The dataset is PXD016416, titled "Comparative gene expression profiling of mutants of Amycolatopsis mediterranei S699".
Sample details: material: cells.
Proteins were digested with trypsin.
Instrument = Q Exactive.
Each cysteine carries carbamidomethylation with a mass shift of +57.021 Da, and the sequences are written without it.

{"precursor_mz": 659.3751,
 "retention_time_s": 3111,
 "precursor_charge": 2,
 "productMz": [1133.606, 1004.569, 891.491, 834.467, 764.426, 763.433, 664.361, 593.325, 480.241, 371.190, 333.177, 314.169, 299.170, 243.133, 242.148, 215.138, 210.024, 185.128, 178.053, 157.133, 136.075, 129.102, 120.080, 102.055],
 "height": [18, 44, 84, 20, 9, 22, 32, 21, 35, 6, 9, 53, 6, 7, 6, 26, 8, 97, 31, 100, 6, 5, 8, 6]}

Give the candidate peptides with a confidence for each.
1) ALELGAVALFGEK [confident]

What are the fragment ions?
102.055 = imm E | 120.080 = imm F | 129.102 = y(1)-H2O | 157.133 = a(2) | 185.128 = b(2) | 215.138 = int. LE-CO | 242.148 = int. LGA | 243.133 = int. LE | 299.170 = int. GAVA | 314.169 = b(3) | 333.177 = y(3) | 371.190 = int. ELGA | 480.241 = y(4) | 593.325 = y(5) | 664.361 = y(6) | 763.433 = y(7) | 834.467 = y(8) | 891.491 = y(9) | 1004.569 = y(10) | 1133.606 = y(11)

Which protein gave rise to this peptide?
Alanine--tRNA ligase (alaS, A0A9R0NV71), residues 644 to 656.

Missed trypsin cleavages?
No.

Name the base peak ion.
mz=157.133; ion=a(2); description=the first 2 residues (AL), charge 1+, minus CO

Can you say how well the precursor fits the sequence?
The m/z should be 659.3743 in theory, so the error is +1.2 ppm.